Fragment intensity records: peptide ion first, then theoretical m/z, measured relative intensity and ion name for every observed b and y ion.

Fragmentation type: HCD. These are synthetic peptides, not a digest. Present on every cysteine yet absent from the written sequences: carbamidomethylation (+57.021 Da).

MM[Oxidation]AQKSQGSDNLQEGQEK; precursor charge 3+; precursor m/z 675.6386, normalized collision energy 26
147.1128 / 5 y1
276.1554 / 7 y2
279.0832 / 28 b2
350.1203 / 10 b3
359.6719 / 3 y6++
404.2140 / 2 y3
411.1859 / 4 b7++
416.2140 / 5 y7++
439.6966 / 2 b8++
461.2354 / 25 y4
473.2354 / 3 y8++
478.1789 / 10 b4
483.2126 / 1 b9++
530.7489 / 1 y9++
540.7261 / 14 b10++
590.2780 / 39 y5
597.7476 / 28 b11++
602.7756 / 2 y11++
606.2738 / 3 b5
654.2896 / 49 b12++
693.3058 / 3 b6
710.3210 / 4 y13++
718.3366 / 63 y6
774.3685 / 10 y14++
782.8401 / 5 b14++
811.3509 / 2 b15++
821.3644 / 8 b7
831.4207 / 19 y7
838.3977 / 11 y15++
873.9163 / 100 y16++
875.3802 / 1 b16++
878.3859 / 2 b8
939.9015 / 2 b17++
945.4636 / 15 y8
947.4340 / 24 y17++
965.4179 / 4 b9
1060.4906 / 10 y9
1080.4448 / 5 b10
1147.5226 / 5 y10
1194.4878 / 5 b11
1204.5441 / 12 y11
1307.5719 / 5 b12
1419.6346 / 4 y13

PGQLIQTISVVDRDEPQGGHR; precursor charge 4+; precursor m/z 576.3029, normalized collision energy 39
155.0815 / 14 b2
175.1190 / 55 y1
283.1401 / 60 b3
312.1779 / 3 y2
396.2242 / 56 b4
426.2208 / 18 y4
509.3082 / 18 b5
526.2550 / 30 y9++
554.2794 / 9 y5
583.7685 / 10 y10++
633.3027 / 32 y11++
637.3668 / 14 b6
651.3322 / 31 y6
682.8369 / 23 y12++
726.3529 / 100 y13++
738.4145 / 7 b7
780.3748 / 13 y7
782.8950 / 18 y14++
833.4188 / 18 y15++
895.4017 / 4 y8
897.4481 / 4 y16++

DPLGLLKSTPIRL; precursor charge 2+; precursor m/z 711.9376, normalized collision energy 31
213.0870 / 9 b2
288.2030 / 2 y2
326.1711 / 5 b3
383.1925 / 18 b4
407.7609 / 2 y7++
496.2766 / 16 b5
498.3398 / 9 y4
520.8450 / 2 y9++
549.3557 / 17 y10++
599.3875 / 5 y5
605.8977 / 8 y11++
609.3607 / 8 b6
646.3903 / 4 b12++
654.4241 / 100 y12++
686.4196 / 25 y6
737.4556 / 1 b7
814.5145 / 27 y7
824.4876 / 2 b8
925.5353 / 1 b9
927.5986 / 26 y8
1040.6826 / 6 y9
1097.7041 / 22 y10
1210.7882 / 3 y11

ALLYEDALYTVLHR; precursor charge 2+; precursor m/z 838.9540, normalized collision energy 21
175.1190 / 28 y1
185.1284 / 30 b2
298.2125 / 51 b3
312.1779 / 38 y2
425.2619 / 54 y3
461.2758 / 19 b4
524.3303 / 21 y4
590.3184 / 21 b5
608.8196 / 9 y10++
625.3780 / 47 y5
690.3513 / 72 y11++
705.3454 / 19 b6
746.8934 / 100 y12++
776.3825 / 38 b7
788.4413 / 94 y6
803.4354 / 10 y13++
889.4666 / 34 b8
901.5254 / 49 y7
972.5625 / 39 y8
1052.5299 / 15 b9
1087.5895 / 59 y9
1153.5775 / 6 b10
1216.6321 / 56 y10
1252.6460 / 4 b11
1365.7301 / 7 b12
1379.6954 / 47 y11
1492.7794 / 9 y12
1502.7889 / 14 b13

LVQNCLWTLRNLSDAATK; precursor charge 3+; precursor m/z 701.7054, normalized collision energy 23
213.1598 / 25 b2
341.2183 / 10 b3
390.2347 / 5 y4
488.2645 / 3 y9++
592.2937 / 3 y6
595.3304 / 17 y11++
688.3701 / 14 y12++
744.9121 / 8 y13++
824.9274 / 6 y14++
881.9489 / 43 y15++
914.4553 / 3 b7
945.9781 / 100 y16++
995.5124 / 8 y17++

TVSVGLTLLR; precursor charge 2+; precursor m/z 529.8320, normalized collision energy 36
175.1190 / 8 y1
201.1234 / 23 b2
288.1554 / 7 b3
288.2030 / 2 y2
401.2871 / 2 y3
502.3347 / 9 y4
615.4188 / 6 y5
672.4403 / 50 y6
771.5087 / 14 y7
858.5407 / 100 y8
957.6091 / 1 y9

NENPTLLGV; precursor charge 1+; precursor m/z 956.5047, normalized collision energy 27
244.0928 / 25 b2
358.1357 / 22 b3
401.2758 / 3 y4
455.1885 / 4 b4
556.2361 / 19 b5
599.3763 / 78 y6
669.3203 / 55 b6
713.4192 / 12 y7
782.4043 / 100 b7
839.4258 / 18 b8

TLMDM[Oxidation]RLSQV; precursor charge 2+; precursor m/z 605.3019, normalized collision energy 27
118.0863 / 5 y1
215.1390 / 66 b2
246.1448 / 10 y2
333.1768 / 4 y3
498.2361 / 19 y8++
554.7781 / 5 y9++
602.3621 / 8 y5
749.3975 / 13 y6
764.3430 / 5 b6
864.4244 / 39 y7
877.4270 / 9 b7
964.4590 / 25 b8
995.4648 / 100 y8

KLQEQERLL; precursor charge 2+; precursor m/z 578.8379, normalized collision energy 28
132.1019 / 4 y1
242.1863 / 27 b2
245.1860 / 6 y2
370.2449 / 17 b3
401.2871 / 17 y3
456.7485 / 30 b7++
458.2484 / 10 y7++
499.2875 / 27 b4
513.2905 / 37 b8++
514.7904 / 9 y8++
530.3297 / 16 y4
627.3461 / 3 b5
658.3882 / 31 y5
756.3887 / 6 b6
787.4308 / 46 y6
915.4894 / 100 y7
1028.5735 / 69 y8

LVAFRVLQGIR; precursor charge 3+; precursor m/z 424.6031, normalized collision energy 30
175.1190 / 5 y1
213.1598 / 6 b2
345.2245 / 1 y3
473.2831 / 2 y4
494.8062 / 7 y8++
530.3247 / 100 y9++
579.8589 / 28 y10++
586.3671 / 3 y5
587.3664 / 1 b5
685.4355 / 3 y6
686.4348 / 1 b6

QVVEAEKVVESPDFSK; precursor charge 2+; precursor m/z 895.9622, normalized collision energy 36
147.1128 / 32 y1
228.1343 / 85 b2
234.1448 / 71 y2
327.2027 / 32 b3
381.2133 / 59 y3
456.2453 / 6 b4
496.2402 / 7 y4
527.2824 / 6 b5
593.2930 / 100 y5
680.3250 / 65 y6
809.3676 / 41 y7
883.4883 / 7 b8
908.4360 / 54 y8
1007.5044 / 47 y9
1135.5994 / 19 y10
1264.6420 / 8 y11
1335.6791 / 24 y12
1464.7217 / 7 y13